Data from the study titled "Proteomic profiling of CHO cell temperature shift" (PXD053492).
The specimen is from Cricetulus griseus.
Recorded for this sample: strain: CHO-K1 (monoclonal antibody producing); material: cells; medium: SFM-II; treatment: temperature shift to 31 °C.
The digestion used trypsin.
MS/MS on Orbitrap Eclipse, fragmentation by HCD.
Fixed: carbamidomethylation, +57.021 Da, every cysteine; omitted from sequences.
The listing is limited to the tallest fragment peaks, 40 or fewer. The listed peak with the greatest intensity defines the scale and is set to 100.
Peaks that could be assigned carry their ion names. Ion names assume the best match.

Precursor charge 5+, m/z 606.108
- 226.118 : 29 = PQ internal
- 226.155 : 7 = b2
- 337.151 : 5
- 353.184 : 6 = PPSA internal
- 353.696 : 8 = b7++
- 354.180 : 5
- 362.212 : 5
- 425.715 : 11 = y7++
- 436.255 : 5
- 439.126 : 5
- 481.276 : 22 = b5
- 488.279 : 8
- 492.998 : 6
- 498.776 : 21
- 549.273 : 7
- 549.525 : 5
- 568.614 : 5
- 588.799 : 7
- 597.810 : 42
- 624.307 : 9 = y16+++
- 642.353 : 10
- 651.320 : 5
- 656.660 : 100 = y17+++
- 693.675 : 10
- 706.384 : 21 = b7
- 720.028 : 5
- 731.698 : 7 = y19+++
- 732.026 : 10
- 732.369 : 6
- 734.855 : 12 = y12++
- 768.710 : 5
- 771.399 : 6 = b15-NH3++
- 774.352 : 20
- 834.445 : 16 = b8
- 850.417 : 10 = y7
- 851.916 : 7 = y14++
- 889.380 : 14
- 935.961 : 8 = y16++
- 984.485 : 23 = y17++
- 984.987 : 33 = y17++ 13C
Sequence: KPPSAPQQPQPPAPHPQQQHPQNQAHR
Estimated confidence: good, 90%
Calculated mass: 3025.5132 Da
Cleavages seen: 9 of 26
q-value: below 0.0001
Precursor neutral mass: 3025.504 Da